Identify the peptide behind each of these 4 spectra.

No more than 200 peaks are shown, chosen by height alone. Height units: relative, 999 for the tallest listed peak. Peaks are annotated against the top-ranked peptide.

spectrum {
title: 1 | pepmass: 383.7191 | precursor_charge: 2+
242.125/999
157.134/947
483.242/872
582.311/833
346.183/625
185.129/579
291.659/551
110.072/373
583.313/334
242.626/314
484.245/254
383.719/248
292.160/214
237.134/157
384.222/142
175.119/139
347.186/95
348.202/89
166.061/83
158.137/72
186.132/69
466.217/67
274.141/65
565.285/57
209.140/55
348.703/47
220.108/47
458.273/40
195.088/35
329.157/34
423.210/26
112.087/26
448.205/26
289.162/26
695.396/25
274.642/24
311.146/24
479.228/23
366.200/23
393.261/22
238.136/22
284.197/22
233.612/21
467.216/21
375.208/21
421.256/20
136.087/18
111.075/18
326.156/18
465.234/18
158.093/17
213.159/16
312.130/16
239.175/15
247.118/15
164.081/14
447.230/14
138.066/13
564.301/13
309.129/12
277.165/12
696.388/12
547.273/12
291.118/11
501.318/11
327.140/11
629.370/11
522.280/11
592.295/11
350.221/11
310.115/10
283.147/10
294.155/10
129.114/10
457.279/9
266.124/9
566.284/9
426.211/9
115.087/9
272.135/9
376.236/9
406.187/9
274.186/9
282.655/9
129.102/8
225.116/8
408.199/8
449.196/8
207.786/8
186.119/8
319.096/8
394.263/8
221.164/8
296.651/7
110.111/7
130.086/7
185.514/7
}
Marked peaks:
110.072	immonium H
111.075	immonium H isotope
112.087	immonium R-NH3
129.114	immonium R
157.134	a2
158.093	y1-NH3
158.137	a2 isotope
175.119	y1
185.129	b2
186.132	b2 isotope
195.088	internal HG
209.140	internal VH-CO
213.159	internal IV
233.612	y4-NH3^2+
237.134	internal VH
238.136	internal VH isotope
242.125	y4^2+
242.626	y4^2+ isotope
272.135	y2-NH3
283.147	y5-NH3^2+
284.197	b3
289.162	y2
291.659	y5^2+
292.160	y5^2+ isotope
294.155	internal VHG
309.129	internal HGN
329.157	y3-NH3
346.183	y3
347.186	y3 isotope
348.202	y6^2+
348.703	y6^2+ isotope
350.221	internal IVH
375.208	p-NH3^2+
383.719	p^2+
384.222	p^2+ isotope
393.261	a4
394.263	a4 isotope
408.199	internal VHGN
421.256	b4
465.234	y4-H2O
466.217	y4-NH3
467.216	y4-NH3 isotope
483.242	y4
484.245	y4 isotope
565.285	y5-NH3
566.284	y5-NH3 isotope
582.311	y5
583.313	y5 isotope
695.396	y6
ID: AIVHGNR
Confidence: 99%

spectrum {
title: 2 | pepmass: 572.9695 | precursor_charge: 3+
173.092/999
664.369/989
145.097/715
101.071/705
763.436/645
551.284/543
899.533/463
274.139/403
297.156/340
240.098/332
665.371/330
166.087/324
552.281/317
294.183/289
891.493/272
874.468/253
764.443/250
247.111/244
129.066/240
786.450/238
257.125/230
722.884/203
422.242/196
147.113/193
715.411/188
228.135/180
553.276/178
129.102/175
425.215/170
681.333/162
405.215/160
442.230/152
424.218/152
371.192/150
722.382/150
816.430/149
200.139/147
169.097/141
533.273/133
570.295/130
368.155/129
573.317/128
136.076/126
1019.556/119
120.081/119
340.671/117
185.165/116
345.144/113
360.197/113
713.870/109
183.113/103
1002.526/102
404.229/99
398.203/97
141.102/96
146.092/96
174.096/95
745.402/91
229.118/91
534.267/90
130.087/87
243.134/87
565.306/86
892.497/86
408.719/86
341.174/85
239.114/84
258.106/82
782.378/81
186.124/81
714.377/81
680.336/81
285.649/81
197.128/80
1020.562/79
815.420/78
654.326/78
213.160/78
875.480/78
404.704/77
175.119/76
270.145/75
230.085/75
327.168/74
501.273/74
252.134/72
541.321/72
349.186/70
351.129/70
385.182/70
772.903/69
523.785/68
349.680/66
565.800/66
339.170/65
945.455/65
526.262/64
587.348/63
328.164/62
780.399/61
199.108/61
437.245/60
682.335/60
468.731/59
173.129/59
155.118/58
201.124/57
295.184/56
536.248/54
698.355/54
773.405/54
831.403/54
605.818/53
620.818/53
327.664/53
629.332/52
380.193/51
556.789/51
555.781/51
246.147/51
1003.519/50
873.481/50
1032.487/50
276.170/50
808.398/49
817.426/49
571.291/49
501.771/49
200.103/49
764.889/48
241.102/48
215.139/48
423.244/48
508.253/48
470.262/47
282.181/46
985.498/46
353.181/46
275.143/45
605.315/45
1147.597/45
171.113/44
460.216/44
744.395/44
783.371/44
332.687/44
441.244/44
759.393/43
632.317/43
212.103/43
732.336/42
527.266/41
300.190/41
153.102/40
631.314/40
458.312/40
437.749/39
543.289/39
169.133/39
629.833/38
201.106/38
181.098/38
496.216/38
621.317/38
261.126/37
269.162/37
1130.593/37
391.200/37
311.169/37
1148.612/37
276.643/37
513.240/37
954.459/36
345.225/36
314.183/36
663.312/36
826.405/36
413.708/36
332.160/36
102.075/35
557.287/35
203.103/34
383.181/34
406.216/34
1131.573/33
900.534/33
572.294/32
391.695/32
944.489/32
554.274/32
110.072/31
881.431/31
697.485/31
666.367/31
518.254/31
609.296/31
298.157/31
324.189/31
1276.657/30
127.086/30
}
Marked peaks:
101.071	immonium Q
102.075	immonium Q isotope
120.081	immonium F
129.102	y1-H2O
130.087	y1-NH3
141.102	internal PA-CO
145.097	a2
147.113	y1
169.097	internal PA
171.113	internal TP-CO
173.092	b2
174.096	b2 isotope
181.098	internal TP-H2O
185.165	internal VI-CO
199.108	internal TP
200.103	internal AQ
200.139	internal QV-CO
213.160	internal VI
215.139	internal IE-CO
228.135	internal QV
243.134	internal IE
246.147	a3
252.134	internal ATP-H2O
257.125	internal QQ
270.145	internal ATP
274.139	b3
275.143	b3 isotope
276.170	y2-H2O
294.183	y2
295.184	y2 isotope
297.156	internal PAQ
298.157	internal PAQ isotope
328.164	internal AQQ
332.687	y5^2+
353.181	b4-H2O
371.192	b4
385.182	internal QQQ
398.203	internal TPAQ
404.229	y3-H2O
405.215	y3-NH3
406.216	y3-NH3 isotope
422.242	y3
423.244	y3 isotope
424.218	b5-H2O
425.215	internal PAQQ
437.245	y7-H2O^2+
437.749	y7-H2O^2+ isotope
442.230	b5
470.262	internal QVIE
501.273	y8-H2O^2+
501.771	y8-H2O^2+ isotope
513.240	internal QQQQ
533.273	y4-H2O
551.284	y4
553.276	internal PAQQQ
554.274	internal PAQQQ isotope
565.306	y9-H2O^2+
565.800	y9-NH3^2+
570.295	b6
629.332	y10-H2O^2+
629.833	y10-H2O^2+ isotope
664.369	y5
665.371	y5 isotope
680.336	b7-H2O
681.333	b7-NH3
682.335	b7-NH3 isotope
698.355	b7
713.870	y12-NH3^2+
714.377	y12-NH3^2+ isotope
722.382	y12^2+
722.884	y12^2+ isotope
763.436	y6
764.443	y6 isotope
772.903	y13^2+
773.405	y13^2+ isotope
808.398	b8-H2O
826.405	b8
873.481	y7-H2O
874.468	y7-NH3
891.493	y7
892.497	y7 isotope
954.459	b9
1002.526	y8-NH3
1019.556	y8
1020.562	y8 isotope
1130.593	y9-NH3
1147.597	y9
ID: TATPAQQQQVIEQFK
Confidence: 99%

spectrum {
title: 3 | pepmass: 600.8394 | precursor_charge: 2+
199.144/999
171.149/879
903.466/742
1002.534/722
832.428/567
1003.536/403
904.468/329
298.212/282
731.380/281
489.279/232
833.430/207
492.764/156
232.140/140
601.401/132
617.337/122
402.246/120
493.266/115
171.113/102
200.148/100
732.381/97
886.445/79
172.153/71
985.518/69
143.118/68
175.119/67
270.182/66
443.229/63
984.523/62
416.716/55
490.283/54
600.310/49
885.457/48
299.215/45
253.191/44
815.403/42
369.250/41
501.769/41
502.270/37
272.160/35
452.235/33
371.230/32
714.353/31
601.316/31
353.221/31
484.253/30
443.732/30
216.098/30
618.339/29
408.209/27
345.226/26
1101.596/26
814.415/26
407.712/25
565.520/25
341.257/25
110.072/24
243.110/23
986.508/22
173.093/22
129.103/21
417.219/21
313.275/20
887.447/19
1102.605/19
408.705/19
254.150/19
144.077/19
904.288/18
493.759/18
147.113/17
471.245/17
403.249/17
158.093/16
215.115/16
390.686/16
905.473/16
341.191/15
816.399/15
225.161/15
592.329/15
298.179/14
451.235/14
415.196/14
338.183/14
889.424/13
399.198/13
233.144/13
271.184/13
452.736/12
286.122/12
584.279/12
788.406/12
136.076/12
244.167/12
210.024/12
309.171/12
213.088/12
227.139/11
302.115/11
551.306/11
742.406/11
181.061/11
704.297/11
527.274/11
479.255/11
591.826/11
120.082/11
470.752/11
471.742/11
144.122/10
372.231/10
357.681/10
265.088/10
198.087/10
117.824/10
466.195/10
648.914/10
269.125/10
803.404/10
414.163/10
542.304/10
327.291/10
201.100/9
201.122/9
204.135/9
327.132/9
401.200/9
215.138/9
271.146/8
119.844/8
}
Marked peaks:
143.118	internal VA-CO
144.122	internal VA-CO isotope
158.093	y1-NH3
171.113	internal VA
171.149	a2
172.153	a2 isotope
173.093	internal AT
175.119	y1
198.087	internal TN-H2O
199.144	b2
200.148	b2 isotope
215.115	y2-NH3
216.098	internal TN
232.140	y2
233.144	y2 isotope
243.110	internal NQ
254.150	internal VAT-H2O
270.182	internal VVA
271.184	internal VVA isotope
272.160	internal VAT
298.212	b3
299.215	b3 isotope
309.171	y6^2+
341.257	a4
345.226	y3
357.681	y7-NH3^2+
369.250	b4
371.230	internal VVAT
372.231	internal VVAT isotope
402.246	y4
403.249	y4 isotope
407.712	y8-H2O^2+
408.209	y8-NH3^2+
415.196	internal ATNQ
416.716	y8^2+
417.219	y8^2+ isotope
443.229	y9-H2O^2+
443.732	y9-H2O^2+ isotope
452.235	y9^2+
452.736	y9^2+ isotope
489.279	y5
490.283	y5 isotope
492.764	y10-H2O^2+
493.266	y10-H2O^2+ isotope
501.769	y10^2+
502.270	y10^2+ isotope
542.304	y11-H2O^2+
551.306	y11^2+
591.826	p-H2O^2+
592.329	p-NH3^2+
617.337	y6
618.339	y6 isotope
714.353	y7-NH3
731.380	y7
732.381	y7 isotope
814.415	y8-H2O
815.403	y8-NH3
816.399	y8-NH3 isotope
832.428	y8
833.430	y8 isotope
885.457	y9-H2O
886.445	y9-NH3
887.447	y9-NH3 isotope
903.466	y9
904.468	y9 isotope
905.473	y9 2nd isotope
984.523	y10-H2O
985.518	y10-NH3
1002.534	y10
1003.536	y10 isotope
1101.596	y11
1102.605	y11 isotope
ID: VVVATNQSGIGR
Confidence: 99%

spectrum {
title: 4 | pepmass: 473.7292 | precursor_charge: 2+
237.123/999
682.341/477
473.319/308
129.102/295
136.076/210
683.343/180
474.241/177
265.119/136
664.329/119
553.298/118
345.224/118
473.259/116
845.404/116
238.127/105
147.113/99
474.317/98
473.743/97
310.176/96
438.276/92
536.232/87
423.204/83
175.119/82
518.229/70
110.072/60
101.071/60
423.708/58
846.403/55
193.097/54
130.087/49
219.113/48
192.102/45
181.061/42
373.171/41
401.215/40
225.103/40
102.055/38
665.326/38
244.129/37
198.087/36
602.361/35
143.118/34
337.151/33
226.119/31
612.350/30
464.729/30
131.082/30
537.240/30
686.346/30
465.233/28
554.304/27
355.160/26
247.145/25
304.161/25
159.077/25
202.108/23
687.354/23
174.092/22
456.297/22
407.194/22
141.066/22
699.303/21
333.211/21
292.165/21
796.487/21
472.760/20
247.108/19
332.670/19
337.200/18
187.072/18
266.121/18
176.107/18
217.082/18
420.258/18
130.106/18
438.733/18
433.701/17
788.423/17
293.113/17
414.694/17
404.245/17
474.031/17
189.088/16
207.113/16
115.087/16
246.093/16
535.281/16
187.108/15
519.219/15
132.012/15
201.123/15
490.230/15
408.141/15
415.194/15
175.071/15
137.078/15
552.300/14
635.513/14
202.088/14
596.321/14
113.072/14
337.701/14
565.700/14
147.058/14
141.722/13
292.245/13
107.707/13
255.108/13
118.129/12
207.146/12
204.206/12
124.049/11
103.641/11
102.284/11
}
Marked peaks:
102.055	immonium E
129.102	y1-H2O
130.087	y1-NH3
130.106	y1-H2O isotope
136.076	immonium Y
137.078	immonium Y isotope
147.113	y1
237.123	a2
238.127	a2 isotope
244.129	internal DK
247.108	b2-H2O
265.119	b2
266.121	b2 isotope
292.165	y2-H2O
293.113	internal YE
310.176	y2
332.670	y5-H2O^2+
355.160	internal EDK-H2O
373.171	internal EDK
407.194	internal DKY
408.141	internal YED
414.694	y6-NH3^2+
415.194	y6-NH3^2+ isotope
420.258	y3-H2O
423.204	y6^2+
423.708	y6^2+ isotope
438.276	y3
464.729	p-H2O^2+
465.233	p-H2O^2+ isotope
536.232	internal YEDK
537.240	internal YEDK isotope
553.298	y4
554.304	y4 isotope
664.329	y5-H2O
682.341	y5
683.343	y5 isotope
845.404	y6
846.403	y6 isotope
ID: TYEDKYK
Confidence: 99%

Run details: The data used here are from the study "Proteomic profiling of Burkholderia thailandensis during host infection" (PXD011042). Organisms in this study: Homo sapiens and Burkholderia thailandensis. The study applies BONCAT labelling (azidonorleucine incorporated through an engineered methionyl-tRNA synthetase, then biotin click chemistry and streptavidin enrichment) to Burkholderia thailandensis. It profiles the bacterial proteome during infection of A549 human lung epithelial cells and compares it with bacterial monoculture in LB. Input lysates and enriched eluates were analysed, with three biological replicates per condition for the quantitative comparison. The protease used was trypsin. Spectrometer: Q Exactive.